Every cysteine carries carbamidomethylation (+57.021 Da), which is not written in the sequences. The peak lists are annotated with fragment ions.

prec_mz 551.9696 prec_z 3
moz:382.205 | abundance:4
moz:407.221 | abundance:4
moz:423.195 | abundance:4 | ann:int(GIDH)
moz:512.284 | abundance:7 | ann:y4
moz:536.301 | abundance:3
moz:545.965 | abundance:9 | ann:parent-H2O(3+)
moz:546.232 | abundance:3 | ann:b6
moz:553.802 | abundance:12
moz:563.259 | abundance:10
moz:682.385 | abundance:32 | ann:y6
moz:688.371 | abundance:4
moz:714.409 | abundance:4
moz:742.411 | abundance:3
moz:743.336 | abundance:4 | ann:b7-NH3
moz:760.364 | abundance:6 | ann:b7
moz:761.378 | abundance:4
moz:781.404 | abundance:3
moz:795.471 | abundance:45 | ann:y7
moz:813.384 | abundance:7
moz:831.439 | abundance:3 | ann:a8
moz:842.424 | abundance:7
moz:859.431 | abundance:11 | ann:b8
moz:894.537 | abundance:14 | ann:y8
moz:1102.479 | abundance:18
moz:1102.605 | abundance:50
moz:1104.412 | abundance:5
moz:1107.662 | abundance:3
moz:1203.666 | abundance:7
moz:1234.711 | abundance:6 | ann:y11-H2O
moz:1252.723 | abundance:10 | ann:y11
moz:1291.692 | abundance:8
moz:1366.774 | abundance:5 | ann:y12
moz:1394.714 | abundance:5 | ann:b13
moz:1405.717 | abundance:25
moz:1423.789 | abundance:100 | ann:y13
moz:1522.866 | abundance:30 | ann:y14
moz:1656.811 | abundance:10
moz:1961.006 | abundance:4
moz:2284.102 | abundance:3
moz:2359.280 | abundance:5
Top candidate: MVGNSGK[+86.0368]VIGIDHIK
Probability: 0.90
Modified residues: hydroxyisobutyrylation on K7
Formula: C72H124N20O22S
Explained intensity: 59%
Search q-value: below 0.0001
Protein match: Protein-L-isoaspartate(D-aspartate) O-methyltransferase (Pcmt1, P23506)
Position in protein: 99-113
Measured neutral mass: 1652.887 Da
Residues whose order the peaks leave open: S5-G6, G10-I11, D12-H13, I14-K15

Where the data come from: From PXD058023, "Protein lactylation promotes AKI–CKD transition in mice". Sample source (organism): Mus musculus. Recorded for this sample: material: kidney. Protease for the digest: trypsin. Instrument of acquisition: timsTOF Pro. These are deconvoluted peaks, so an ion of higher charge, the precursor included, can appear at its 1+ m/z.